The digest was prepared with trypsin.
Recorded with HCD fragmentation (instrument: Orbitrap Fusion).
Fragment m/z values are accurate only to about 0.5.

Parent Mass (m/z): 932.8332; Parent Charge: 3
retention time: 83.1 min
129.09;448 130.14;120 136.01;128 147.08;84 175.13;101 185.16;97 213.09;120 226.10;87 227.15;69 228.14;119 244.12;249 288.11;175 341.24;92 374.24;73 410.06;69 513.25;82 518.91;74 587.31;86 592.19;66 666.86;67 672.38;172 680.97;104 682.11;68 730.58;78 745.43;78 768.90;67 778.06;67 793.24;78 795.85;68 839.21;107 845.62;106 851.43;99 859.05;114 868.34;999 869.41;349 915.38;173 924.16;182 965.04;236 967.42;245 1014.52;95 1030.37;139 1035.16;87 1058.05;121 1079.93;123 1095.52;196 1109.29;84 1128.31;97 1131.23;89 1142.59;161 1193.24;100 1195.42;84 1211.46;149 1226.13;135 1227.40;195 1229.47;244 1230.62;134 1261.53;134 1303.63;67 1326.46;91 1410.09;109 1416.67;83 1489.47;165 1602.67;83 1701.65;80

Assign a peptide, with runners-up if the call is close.
VIYHLDEEETPYLVKVPVPATDIR (0.99)

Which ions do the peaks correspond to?
y_1 175.13
y_2 288.11
y_6 672.38
y_8 868.34
y_9 967.42
y_10 1095.52
y_20(2+) 1142.59
b_2 213.09
b_4 513.25
b_9 1128.31
b_10 1229.47
b_11 1326.46
b_12 1489.47
b_12(2+) 745.43
b_13 1602.67
b_14 1701.65
b_14(2+) 851.43
b_15(2+) 915.38
b_16(2+) 965.04
b_10-H2O or y_21(2+) 1211.46
immonium Y 136.01
y_8 M+1 869.41
b_10 M+1 1230.62

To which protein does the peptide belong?
Segment polarity protein dishevelled homolog DVL-2 (dvl2, P51142), residues 6 to 29 (not unique: other genes encoding it, 3).

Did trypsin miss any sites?
The missed-cleavage count is 1, with no cut after K15.

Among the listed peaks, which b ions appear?
b2, b4, b9, b10, b11, b12, b13, b14, b15 and b16.